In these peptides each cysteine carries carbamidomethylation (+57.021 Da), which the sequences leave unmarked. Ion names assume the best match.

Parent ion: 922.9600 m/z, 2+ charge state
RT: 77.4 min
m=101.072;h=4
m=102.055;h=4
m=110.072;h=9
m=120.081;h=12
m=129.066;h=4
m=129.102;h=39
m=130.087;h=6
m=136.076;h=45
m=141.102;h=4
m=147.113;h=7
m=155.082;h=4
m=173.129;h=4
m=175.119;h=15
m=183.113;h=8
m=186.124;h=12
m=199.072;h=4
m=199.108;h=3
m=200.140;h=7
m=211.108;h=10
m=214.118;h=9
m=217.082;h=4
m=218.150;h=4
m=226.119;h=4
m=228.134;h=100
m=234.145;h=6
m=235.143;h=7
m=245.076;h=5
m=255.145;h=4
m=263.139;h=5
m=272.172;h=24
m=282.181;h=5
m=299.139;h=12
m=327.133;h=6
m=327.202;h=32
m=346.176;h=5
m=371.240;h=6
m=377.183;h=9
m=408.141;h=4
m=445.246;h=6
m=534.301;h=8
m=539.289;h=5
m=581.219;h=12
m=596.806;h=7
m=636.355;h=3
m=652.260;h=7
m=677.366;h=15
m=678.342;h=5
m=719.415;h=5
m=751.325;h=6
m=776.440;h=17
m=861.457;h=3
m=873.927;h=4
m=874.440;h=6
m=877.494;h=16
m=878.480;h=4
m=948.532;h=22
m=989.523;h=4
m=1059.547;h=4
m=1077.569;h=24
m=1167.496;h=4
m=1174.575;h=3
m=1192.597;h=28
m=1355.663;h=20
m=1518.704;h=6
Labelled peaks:
175.119,y1
272.172,y2
371.240,y3
534.301,y4
719.415,y6
776.440,y7
877.494,y8
948.532,y9
1077.569,y10
539.289,y10(2+)
1192.597,y11
596.806,y11(2+)
1355.663,y12
678.342,y12(2+)
1518.704,y13
228.134,b2
327.202,b3
255.145,y2-NH3
1059.547,y10-H2O
1174.575,y11-H2O
211.108,b2-NH3
751.325,b6-NH3
200.140,a2
186.124,int. GK
214.118,int. NV
217.082,int. N[Deamidated]E-CO
235.143,int. VY-CO
245.076,int. N[Deamidated]E
263.139,int. VY
299.139,int. YY-CO
327.133,int. YY
377.183,int. NVY
408.141,int. YN[Deamidated]E
102.055,imm E
136.076,imm Y
Peptide candidates:
* INVYYN[Deamidated]EATGGKYVPR (99%)
Mods: deamidation on N6 | Calculated mass: 1843.9105 Da | Cleavages seen: 13 of 15 | Protein match: Tubulin beta-4B chain (TUBB4B, P68371) | Protein positions: 47-62 | Organism: Homo sapiens | Stretches of unproven order: I1-N2, G11-K12

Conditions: Origin (species): Homo sapiens. Sample details: material: primary fibroblasts; treatment: interleukin 1-beta; extract: cytoplasmic fraction; method: Q Exactive, data-dependent, label-free. The peptides result from digestion with trypsin. Fragmentation was done with HCD.